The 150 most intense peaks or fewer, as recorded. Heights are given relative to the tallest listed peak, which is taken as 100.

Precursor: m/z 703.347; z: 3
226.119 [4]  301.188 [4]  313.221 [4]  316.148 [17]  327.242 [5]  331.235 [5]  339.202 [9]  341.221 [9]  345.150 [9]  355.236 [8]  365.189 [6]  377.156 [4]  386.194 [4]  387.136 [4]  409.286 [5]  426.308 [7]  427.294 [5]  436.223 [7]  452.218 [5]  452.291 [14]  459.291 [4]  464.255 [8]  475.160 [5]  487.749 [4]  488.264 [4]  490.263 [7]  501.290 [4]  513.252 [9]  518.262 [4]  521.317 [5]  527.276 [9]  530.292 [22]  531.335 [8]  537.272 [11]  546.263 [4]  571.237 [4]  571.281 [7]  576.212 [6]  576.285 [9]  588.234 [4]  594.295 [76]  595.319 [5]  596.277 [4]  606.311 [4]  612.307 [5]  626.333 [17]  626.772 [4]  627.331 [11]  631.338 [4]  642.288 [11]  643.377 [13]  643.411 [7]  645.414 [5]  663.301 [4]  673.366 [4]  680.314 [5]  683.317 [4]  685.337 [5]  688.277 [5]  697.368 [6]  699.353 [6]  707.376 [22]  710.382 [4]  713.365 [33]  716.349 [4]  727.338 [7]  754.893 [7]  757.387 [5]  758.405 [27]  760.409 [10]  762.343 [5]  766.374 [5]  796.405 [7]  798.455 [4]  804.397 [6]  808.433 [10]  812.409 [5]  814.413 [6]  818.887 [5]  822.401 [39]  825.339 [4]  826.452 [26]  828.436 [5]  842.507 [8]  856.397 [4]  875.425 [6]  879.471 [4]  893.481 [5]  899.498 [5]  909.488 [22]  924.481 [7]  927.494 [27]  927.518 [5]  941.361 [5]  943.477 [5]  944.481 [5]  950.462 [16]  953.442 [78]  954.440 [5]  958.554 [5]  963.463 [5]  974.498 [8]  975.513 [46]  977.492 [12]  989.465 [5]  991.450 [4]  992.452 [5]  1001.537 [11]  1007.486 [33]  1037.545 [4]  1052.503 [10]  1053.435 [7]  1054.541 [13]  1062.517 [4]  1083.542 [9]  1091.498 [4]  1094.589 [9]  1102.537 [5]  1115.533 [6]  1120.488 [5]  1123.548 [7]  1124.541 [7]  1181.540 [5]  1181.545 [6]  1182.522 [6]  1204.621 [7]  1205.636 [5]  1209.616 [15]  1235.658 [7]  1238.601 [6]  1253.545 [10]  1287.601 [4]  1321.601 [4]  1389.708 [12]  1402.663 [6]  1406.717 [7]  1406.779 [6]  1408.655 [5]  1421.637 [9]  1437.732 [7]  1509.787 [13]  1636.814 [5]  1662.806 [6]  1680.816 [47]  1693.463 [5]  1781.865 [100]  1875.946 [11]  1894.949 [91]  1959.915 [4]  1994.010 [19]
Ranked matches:
#1 LPGAIC(pam)SLTC(pam)GGADIGTAM(ox)AK - 99%
Chemical formula: C87H150N24O30S3 | Explained intensity: 32% | Cleavages seen: 14 of 20 | Protein match: Alpha-aminoadipic semialdehyde dehydrogenase (ALDH7A1, P49419)
Fragment ions:
  226.119 int. PGA
  301.188 y3-CH4SO
  339.202 b4
  365.189 y3
  436.223 y4
  452.291 b5
  513.252 int. PGAIC(pam)
  530.292 y6-CH4SO
  537.272 y5
  576.285 y6-H2O
  594.295 y6
  626.333 b6
  627.331 b6 M+1
  643.377 y7-CH4SO
  707.376 y7
  713.365 b7
  758.405 y8-CH4SO
  798.455 a8
  804.397 y8-H2O
  808.433 b8-H2O
  822.401 y8
  826.452 b8
  875.425 y9-H2O
  899.498 a9
  909.488 b9-H2O
  927.494 b9
  950.462 y10
  989.465 y11-H2O
  1007.486 y11
  1083.542 b10-H2O
  1181.540 y12

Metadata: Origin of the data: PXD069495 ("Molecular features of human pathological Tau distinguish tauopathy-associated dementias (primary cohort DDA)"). In terms of species, the sample is from Homo sapiens. Recorded for this sample: material: cerebral cortex; clinical group: chronic traumatic encephalopathy; extract: sarkosyl-insoluble fraction. Proteins were digested with trypsin. Instrument | timsTOF Pro.